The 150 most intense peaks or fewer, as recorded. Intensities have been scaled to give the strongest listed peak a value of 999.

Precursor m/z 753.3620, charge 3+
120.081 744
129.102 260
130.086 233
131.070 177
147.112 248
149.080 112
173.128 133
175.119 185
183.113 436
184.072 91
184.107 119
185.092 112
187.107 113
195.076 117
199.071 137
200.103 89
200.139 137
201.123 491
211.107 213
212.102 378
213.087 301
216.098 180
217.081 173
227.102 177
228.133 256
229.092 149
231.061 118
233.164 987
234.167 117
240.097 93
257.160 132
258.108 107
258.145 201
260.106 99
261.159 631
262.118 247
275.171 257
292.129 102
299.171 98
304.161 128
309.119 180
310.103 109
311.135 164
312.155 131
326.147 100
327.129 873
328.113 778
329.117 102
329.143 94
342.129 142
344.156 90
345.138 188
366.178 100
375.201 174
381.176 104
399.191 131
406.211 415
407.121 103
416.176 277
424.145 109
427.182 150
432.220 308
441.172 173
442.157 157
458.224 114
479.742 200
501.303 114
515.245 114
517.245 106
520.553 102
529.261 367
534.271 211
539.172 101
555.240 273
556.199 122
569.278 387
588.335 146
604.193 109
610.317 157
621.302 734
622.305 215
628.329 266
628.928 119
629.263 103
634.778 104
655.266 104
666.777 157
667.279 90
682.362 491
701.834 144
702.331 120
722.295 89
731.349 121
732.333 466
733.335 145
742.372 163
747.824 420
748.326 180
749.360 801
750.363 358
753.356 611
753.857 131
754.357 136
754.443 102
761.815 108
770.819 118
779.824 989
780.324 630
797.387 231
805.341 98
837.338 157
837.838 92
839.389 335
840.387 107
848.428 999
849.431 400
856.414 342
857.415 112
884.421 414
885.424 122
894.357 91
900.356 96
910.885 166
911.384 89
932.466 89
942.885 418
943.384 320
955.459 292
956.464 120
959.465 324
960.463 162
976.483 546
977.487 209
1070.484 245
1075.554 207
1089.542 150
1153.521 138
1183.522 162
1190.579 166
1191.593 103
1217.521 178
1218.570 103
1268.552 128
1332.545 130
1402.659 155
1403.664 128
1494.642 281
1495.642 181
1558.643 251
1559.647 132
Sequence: LSEQAVNNPDDVQVQSQMQK
Certainty: 0.99
Other possibilities: none close
Modified residues: none
Precursor error: -0.1 ppm
Intensity explained: 48%
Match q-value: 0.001
Precursor neutral mass: 2257.064 Da
Stretches of unproven order: L1-S2, E3-Q4, P9-D10
Interpreted peaks: 129.102 (y1-H2O), 130.086 (y1-NH3), 147.112 (y1), 173.128 (a2), 183.113 (b2-H2O), 201.123 (b2), 257.160 (y2-H2O), 258.145 (y2-NH3), 275.171 (y2), 299.171 (int(QAV)), 311.135 (int(EQA-H2O)), 312.155 (b3-H2O), 326.147 (int(NNP)), 327.129 (int(NPD)), 328.113 (int(PDD)), 329.117 (int(PDD) isotope), 329.143 (int(EQA)), 344.156 (int(QSQ)), 345.138 (int(SEQ)), 366.178 (y6-H2O 2+), 406.211 (y3), 416.176 (int(SEQA)), 427.182 (int(PDDV)), 441.172 (int(NNPD)), 442.157 (int(NPDD)), 458.224 (b4), 479.742 (y8-H2O 2+), 517.245 (y4-NH3), 529.261 (b5), 534.271 (y4), 555.240 (int(PDDVQ)), 610.317 (b6-H2O), 621.302 (y5), 622.305 (y5 isotope), 628.329 (b6), 701.834 (y12 2+), 702.331 (y12 2+ isotope), 731.349 (y6-H2O), 732.333 (y6-NH3), 733.335 (y6-NH3 isotope), 742.372 (b7), 749.360 (y6), 750.363 (y6 isotope), 753.356 (precursor 3+), 839.389 (b8-NH3), 840.387 (b8-NH3 isotope), 848.428 (y7), 849.431 (y7 isotope), 856.414 (b8), 857.415 (b8 isotope), 959.465 (y8-NH3), 960.463 (y8-NH3 isotope), 976.483 (y8), 977.487 (y8 isotope), 1075.554 (y9), 1183.522 (b11), 1190.579 (y10), 1191.593 (y10 isotope), 1402.659 (y12), 1403.664 (y12 isotope)

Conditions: Organism: Marchantia polymorpha. Enzyme used for proteolysis: trypsin. Instrument: Orbitrap Exploris 480, HCD.